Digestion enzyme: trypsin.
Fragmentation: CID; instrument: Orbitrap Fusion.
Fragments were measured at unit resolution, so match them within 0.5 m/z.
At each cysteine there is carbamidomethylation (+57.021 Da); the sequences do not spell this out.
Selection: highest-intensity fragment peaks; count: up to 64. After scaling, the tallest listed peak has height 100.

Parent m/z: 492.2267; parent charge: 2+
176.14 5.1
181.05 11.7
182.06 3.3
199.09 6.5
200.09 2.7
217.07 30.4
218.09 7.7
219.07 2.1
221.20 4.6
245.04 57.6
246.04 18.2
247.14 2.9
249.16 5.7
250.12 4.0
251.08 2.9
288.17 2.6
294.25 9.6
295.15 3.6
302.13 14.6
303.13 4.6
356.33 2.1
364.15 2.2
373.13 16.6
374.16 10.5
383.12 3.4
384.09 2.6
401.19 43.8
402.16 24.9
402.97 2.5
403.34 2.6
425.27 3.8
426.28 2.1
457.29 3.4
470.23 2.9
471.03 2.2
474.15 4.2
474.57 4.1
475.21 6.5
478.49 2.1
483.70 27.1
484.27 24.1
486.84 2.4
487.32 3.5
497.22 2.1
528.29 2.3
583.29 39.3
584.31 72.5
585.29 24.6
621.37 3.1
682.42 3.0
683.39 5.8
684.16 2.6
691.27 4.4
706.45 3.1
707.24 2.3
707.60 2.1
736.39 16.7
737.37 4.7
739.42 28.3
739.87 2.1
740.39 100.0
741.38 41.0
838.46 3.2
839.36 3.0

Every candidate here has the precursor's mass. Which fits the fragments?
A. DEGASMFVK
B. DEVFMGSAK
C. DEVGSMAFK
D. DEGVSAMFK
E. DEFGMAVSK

Choice D (DEGVSAMFK).

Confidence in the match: very strong
Assigned peaks:
  245.04 b2
  401.19 b4
  583.29 y5
  217.07 a2
  739.42 y7
  302.13 b3
  294.25 y2
  425.27 y3
  383.12 b4-H2O
  682.42 y6
  470.23 b5-H2O